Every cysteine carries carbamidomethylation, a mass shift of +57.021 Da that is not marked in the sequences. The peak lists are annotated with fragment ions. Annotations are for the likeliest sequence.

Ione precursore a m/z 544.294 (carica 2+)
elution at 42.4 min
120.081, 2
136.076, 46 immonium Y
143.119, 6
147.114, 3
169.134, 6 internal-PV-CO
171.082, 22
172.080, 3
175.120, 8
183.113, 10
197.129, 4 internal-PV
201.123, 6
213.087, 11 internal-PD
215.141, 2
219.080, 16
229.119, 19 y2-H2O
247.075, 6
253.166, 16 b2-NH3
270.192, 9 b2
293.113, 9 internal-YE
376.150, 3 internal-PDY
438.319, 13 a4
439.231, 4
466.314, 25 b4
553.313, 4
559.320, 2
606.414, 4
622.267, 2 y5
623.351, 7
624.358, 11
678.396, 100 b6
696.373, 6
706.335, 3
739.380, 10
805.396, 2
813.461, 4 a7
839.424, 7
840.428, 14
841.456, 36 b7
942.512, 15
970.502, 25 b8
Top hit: IRPVPDYEV
Confidence: 99%
Modified residues: none; Chemical formula: C50H78N12O15; Theoretical neutral mass: 1086.5710 Da; Explained intensity: 65%; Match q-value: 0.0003; From protein: CBS domain protein (BruAb1_1332, Q57CG9); Protein positions: 514-522; Protein's organism: Brucella abortus; Residues the ladder does not order: I1-R2, P3-V4, P5-D6

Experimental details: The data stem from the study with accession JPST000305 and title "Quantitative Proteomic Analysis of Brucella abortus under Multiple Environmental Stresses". The sample was taken from Brucella abortus. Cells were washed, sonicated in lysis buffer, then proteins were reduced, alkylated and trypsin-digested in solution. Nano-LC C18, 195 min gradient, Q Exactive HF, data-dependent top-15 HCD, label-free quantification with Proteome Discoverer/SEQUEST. Sample conditions: strain: 104-M; material: cells. The peptides result from digestion with trypsin.